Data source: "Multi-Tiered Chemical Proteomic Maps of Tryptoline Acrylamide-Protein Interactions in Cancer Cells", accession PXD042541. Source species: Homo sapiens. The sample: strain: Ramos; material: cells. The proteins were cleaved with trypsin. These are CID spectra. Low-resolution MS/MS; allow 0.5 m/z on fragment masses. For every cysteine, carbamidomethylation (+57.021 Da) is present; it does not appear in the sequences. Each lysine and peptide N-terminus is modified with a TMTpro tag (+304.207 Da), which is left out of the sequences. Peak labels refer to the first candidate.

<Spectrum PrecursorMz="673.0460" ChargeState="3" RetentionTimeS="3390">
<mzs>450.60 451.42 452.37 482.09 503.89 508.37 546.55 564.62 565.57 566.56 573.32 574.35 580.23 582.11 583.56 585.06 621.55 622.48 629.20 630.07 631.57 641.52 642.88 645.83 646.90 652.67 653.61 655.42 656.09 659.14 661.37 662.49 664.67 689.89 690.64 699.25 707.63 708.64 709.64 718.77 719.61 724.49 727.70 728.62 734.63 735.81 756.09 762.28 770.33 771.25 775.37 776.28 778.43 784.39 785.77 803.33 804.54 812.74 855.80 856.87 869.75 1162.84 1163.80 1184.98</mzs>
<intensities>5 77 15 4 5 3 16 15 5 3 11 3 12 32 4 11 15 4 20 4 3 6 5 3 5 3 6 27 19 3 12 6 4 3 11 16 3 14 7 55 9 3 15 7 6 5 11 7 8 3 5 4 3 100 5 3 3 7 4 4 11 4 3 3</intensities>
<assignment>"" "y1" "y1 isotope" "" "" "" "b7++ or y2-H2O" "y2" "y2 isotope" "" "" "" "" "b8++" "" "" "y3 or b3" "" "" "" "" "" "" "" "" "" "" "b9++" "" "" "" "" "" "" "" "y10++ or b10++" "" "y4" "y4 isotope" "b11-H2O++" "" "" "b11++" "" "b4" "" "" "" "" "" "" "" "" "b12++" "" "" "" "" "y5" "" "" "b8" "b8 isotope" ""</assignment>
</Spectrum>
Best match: SQTINNEAFSGIK 99%
Cleavages seen: 5 of 12
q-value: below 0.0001
From protein: Tudor domain-containing protein 3 (TDRD3, Q9H7E2)
Taxon: Homo sapiens
Measured neutral mass: 2016.116 Da
Residues the ladder does not order: S1-I4, N5-A8, S10-G11